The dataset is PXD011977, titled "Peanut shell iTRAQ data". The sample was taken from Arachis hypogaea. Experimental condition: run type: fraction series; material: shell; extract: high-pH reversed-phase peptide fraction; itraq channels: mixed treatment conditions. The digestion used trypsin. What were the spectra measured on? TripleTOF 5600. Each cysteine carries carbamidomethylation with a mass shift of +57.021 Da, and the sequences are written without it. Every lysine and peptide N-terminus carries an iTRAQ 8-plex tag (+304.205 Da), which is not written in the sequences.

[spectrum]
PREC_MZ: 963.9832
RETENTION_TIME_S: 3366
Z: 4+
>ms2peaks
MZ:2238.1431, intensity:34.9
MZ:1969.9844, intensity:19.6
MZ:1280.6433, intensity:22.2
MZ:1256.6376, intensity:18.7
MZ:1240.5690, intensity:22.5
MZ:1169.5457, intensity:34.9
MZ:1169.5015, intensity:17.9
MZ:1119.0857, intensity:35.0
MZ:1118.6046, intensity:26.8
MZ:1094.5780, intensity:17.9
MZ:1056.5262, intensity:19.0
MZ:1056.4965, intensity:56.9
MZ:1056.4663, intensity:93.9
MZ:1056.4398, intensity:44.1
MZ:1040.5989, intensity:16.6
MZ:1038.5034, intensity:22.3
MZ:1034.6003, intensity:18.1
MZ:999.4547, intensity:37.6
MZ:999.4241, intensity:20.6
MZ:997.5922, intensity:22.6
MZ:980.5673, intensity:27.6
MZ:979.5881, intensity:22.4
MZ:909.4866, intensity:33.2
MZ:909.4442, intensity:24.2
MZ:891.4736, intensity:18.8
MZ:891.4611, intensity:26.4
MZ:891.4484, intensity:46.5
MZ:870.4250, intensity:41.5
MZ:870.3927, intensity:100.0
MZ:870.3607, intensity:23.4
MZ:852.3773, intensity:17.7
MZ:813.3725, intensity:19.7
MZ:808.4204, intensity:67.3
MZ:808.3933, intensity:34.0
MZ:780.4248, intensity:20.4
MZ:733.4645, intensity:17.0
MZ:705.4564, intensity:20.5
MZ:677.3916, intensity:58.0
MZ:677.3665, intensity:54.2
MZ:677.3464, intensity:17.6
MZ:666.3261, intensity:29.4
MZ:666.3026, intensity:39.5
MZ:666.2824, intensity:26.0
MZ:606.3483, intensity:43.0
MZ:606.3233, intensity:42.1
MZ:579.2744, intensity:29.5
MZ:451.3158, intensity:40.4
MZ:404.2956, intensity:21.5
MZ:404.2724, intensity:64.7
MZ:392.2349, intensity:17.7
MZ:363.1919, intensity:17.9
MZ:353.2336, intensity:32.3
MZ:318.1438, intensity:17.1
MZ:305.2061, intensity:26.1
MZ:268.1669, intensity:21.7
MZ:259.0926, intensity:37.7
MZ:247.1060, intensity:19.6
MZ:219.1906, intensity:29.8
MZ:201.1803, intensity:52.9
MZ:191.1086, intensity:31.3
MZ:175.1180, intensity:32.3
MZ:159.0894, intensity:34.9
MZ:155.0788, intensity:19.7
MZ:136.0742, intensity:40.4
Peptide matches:
* VSDAMTFSTAWDPVRPGIIYTALGEGFSSESTR, probability 99%
Modifications: only the fixed ones
Chemical formula: C164[13C]7H262N43[15N]O55S
Explained intensity: 43%
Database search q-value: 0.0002
Precursor neutral mass: 3851.904 Da
Fragment annotation: 136.0742: imm(Y); 159.0894: imm(W); 175.1180: y1; 268.1669: int. PGI; 363.1919: y3; 579.2744: y5; 606.3483: b3; 666.3026: y6; 677.3665: b4; 780.4248: a5; 808.4204: b5; 813.3725: y7; 852.3773: y8-18; 870.3927: y8; 870.4250: y24^3; 891.4484: b6-18; 999.4241: y9; 1038.5034: b7-18; 1056.4663: y10; 1056.5262: b7; 1119.0857: y21^2; 1169.5457: y11; 1240.5690: y12; 1256.6376: b20^2